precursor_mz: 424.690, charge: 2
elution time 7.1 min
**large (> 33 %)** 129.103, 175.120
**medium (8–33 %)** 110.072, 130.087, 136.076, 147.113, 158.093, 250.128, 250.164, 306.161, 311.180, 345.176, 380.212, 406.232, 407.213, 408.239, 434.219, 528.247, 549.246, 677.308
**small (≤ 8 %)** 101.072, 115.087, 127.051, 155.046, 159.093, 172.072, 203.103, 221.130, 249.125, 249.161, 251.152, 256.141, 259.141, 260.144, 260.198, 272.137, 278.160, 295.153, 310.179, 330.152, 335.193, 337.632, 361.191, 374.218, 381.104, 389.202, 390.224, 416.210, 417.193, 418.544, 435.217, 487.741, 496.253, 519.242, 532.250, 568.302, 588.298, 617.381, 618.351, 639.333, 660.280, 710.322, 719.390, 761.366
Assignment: GNQDQMR (near certain, 99%)
Mods: none
Elemental formula: C31H53N13O13S
Calculated monoisotopic mass: 847.3606 Da
Taxon: Nitratidesulfovibrio vulgaris
Interpreted peaks:
| m/z | ion |
|---|---|
| 101.072 | imm. Q |
| 155.046 | b2-NH3 |
| 158.093 | y1-NH3 |
| 172.072 | b2 |
| 175.120 | y1 |
| 272.137 | a3 |
| 306.161 | y2 |
| 330.152 | y5-H2O 2+ |
| 416.210 | y3-H2O |
| 417.193 | y3-NH3 |
| 434.219 | y3 |
| 549.246 | y4 |
| 660.280 | y5-NH3 |
| 677.308 | y5 |

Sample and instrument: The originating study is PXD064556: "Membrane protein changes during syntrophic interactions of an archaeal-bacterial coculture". The study's record names Nitratidesulfovibrio vulgaris str. Hildenborough and Methanococcus maripaludis S2. Experimental condition: material: whole cells; medium: CCMA medium, anaerobic, 37 °C; time: stationary phase. Protease for the digest: trypsin. Run on Orbitrap Exploris 480, fragmented with HCD.